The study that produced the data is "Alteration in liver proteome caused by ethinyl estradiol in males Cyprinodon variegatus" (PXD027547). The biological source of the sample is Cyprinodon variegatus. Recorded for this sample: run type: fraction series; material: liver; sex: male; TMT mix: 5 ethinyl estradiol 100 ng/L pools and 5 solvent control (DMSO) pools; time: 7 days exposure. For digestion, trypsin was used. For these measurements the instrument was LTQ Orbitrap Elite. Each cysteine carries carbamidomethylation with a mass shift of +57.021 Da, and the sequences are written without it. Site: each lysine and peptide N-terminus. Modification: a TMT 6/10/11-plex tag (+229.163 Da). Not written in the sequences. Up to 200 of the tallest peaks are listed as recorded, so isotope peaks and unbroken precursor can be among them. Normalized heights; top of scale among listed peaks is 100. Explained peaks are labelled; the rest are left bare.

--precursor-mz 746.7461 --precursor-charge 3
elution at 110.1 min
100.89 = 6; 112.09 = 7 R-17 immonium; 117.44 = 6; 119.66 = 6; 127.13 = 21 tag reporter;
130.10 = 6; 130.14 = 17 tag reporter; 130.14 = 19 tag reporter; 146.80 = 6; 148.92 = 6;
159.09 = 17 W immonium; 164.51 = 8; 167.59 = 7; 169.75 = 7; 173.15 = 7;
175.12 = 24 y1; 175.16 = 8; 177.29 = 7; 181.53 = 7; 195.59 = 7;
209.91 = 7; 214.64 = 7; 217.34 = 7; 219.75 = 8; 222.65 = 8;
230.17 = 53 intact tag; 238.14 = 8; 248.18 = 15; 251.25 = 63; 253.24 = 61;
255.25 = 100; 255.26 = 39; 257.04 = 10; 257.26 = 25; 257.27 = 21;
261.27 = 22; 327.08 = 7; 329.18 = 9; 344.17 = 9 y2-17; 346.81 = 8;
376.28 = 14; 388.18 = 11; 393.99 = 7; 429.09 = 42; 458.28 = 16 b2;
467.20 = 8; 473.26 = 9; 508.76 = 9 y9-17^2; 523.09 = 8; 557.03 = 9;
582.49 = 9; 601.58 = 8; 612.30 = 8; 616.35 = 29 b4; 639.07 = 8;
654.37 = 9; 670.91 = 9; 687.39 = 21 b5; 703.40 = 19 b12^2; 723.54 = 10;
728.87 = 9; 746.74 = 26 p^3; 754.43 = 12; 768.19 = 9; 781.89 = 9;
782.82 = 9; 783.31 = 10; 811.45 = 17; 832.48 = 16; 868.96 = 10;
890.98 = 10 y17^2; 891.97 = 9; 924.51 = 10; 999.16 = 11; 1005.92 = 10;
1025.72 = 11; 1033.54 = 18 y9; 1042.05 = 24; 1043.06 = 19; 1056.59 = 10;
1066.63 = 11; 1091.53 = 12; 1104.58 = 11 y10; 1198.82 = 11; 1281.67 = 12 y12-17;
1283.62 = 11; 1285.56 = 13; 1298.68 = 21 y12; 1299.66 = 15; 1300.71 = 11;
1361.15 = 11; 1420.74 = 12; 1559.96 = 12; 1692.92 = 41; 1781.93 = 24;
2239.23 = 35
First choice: LDTGAPRPPATVTNAVSWR
Confidence: high, 90%
Chemical formula: C96[13C]4H161N28[15N]O29 | Monoisotopic mass: 2237.2120 Da | Precursor error: +2.0 ppm | Matched intensity: 24% | Backbone bonds with an ion: 8 of 18 | Residues the ladder does not order: L1-D2, T3-G4, P6-R7, T11-V12, T13-W18